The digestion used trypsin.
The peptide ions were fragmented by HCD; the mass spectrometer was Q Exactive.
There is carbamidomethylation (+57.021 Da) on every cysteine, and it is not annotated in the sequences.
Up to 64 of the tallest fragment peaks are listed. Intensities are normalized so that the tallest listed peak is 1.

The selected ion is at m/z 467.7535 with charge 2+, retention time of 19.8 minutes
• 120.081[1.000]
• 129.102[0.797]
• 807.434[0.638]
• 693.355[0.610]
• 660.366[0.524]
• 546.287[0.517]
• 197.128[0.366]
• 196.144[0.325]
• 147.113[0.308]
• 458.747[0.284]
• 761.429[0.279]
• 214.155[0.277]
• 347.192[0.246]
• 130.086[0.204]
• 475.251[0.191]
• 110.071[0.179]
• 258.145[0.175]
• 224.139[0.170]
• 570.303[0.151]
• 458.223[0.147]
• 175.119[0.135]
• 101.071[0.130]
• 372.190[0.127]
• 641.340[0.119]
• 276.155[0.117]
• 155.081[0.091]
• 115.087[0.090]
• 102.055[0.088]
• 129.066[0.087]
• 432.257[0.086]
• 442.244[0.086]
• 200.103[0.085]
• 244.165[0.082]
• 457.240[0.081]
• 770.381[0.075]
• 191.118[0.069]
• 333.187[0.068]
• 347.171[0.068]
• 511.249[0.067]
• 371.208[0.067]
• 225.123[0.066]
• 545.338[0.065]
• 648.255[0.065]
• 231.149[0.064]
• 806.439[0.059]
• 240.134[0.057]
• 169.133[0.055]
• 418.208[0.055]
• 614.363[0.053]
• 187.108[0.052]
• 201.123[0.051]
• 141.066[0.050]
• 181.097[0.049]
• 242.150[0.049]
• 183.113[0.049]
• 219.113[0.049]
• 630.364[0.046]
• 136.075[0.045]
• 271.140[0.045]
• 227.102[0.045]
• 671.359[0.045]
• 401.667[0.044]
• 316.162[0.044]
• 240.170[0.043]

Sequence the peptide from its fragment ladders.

The neutral mass calculated from the precursor m/z 467.7535 and charge 2+ is 933.492 Da.

Here is the y series, read from the C-terminus and starting from water plus a proton (19.018):
y1 147.113: +128.095 = K
y2 276.155: +129.042 = E
y3 347.192: +71.037 = A
y4 475.251: +128.059 = Q
y5 546.287: +71.036 = A
y6 693.355: +147.068 = F
y7 806.439: +113.084 = L/I
Gap from the last y ion to MH+: 128.06 = Q

Match: QLFAQAEK, calculated mass 933.492 Da. Caveat: nothing in these steps tells L from I.

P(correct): 99%
Fragment matches: 147.113 is y1, 276.155 is y2, 347.192 is y3, 475.251 is y4, 546.287 is y5, 693.355 is y6, 806.439 is y7, 242.150 is b2, 129.102 is y1-H2O, 130.086 is y1-NH3, 258.145 is y2-H2O, 457.240 is y4-H2O, 458.223 is y4-NH3, 224.139 is b2-H2O, 225.123 is b2-NH3, 371.208 is b3-H2O, 372.190 is b3-NH3, 442.244 is b4-H2O, 570.303 is b5-H2O, 641.340 is b6-H2O, 770.381 is b7-H2O, 101.071 is a1, 214.155 is a2, 458.747 is prec-H2O^2, 191.118 is int FA-CO, 200.103 is int AQ, 219.113 is int FA, 271.140 is int AQA, 347.171 is int FAQ, 418.208 is int FAQA, 102.055 is immonium E, 120.081 is immonium F